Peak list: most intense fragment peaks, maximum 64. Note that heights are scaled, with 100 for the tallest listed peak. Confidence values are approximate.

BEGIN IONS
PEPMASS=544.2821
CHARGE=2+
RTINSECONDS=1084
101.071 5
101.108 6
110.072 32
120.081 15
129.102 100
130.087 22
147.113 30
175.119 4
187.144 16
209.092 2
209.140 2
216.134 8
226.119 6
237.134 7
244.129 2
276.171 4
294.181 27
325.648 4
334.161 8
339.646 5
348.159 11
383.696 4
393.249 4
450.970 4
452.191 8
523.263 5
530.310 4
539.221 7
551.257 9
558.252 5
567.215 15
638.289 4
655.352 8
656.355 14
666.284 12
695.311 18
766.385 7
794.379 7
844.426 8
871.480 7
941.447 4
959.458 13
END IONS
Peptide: KDGEQHVFK, 0.99
Modifications: none
Molecular formula: C48H74N14O15
Calculated monoisotopic mass: 1086.5458 Da
Intensity explained: 75%
Cleavages seen: 6 of 8
Order not shown by the fragments: G3-Q5
What each peak is:
129.10  y1-H2O
110.07  H immonium
147.11  y1
294.18  y2
130.09  y1-NH3
695.31  b6
120.08  F immonium
959.46  y8
348.16  b6 2+
452.19  int(GEQH)
216.13  a2
844.43  y7
766.39  a7
794.38  b7
237.13  int(HV)
226.12  b2-H2O
101.11  a1
558.25  b5
101.07  Q immonium
339.65  b6-NH3 2+
276.17  y2-H2O
393.25  y3
530.31  y4
941.45  b8
209.14  int(HV-CO)
244.13  b2

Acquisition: The sample analysed here came from Equus caballus. Recorded for this sample: material: synovial fluid; extract: native (no depletion). Enzyme used for proteolysis: trypsin. Measured on Q Exactive.